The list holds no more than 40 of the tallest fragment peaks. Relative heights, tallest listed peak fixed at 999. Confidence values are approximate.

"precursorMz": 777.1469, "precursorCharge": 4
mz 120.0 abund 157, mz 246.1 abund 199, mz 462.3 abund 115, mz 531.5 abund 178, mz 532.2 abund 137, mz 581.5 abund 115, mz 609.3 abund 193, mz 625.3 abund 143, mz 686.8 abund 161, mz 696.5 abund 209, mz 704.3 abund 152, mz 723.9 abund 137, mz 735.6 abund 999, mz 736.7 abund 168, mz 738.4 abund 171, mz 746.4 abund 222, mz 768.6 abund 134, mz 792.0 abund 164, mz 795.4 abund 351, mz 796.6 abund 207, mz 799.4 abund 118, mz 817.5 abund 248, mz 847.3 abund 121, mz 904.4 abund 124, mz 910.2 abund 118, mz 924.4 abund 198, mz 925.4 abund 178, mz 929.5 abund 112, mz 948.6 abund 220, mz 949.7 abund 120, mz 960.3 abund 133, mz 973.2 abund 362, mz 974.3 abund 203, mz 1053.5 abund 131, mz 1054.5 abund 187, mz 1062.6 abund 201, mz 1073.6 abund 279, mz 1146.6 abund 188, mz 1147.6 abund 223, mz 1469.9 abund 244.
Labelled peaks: y5 at 531.5 | y7 at 746.4 | y10 at 1073.6 | y14 at 1469.9 | y14++ at 735.6 | y15++ at 792.0 | y17++ at 929.5 | y18++ at 973.2 | b7 at 817.5 | b8 at 948.6 | b9 at 1062.6 | b10++ at 581.5 | b17++ at 960.3 | b8 isotope at 949.7
Interpretation: ENPHLIIMNVSDC(cam)IPDAIEVVSKPEGTK
How sure: fairly high
Could also be: none
Modifications: carbamidomethylation on C13 | Formula: C134H221N35O45S2 | Precursor mass error: +2.0 ppm | Matched intensity: 45% | Backbone bonds with an ion: 11 of 27 | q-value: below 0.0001 | Protein: Oncostatin-M-specific receptor subunit beta (OSMR, Q99650) | Location: 790-817 | Protein's organism: Homo sapiens | Order not shown by the fragments: E1-I7, D12-C13, P15-A17, E19-V21, S22-K23, P24-K28

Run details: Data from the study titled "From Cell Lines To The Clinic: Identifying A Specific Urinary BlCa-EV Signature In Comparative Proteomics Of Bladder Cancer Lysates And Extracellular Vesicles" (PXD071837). Sampled organism(s): Homo sapiens. Digest: trypsin. For these measurements the instrument was Orbitrap Eclipse and fragmentation was done by HCD. MS2 resolution: low (0.5 m/z tolerance).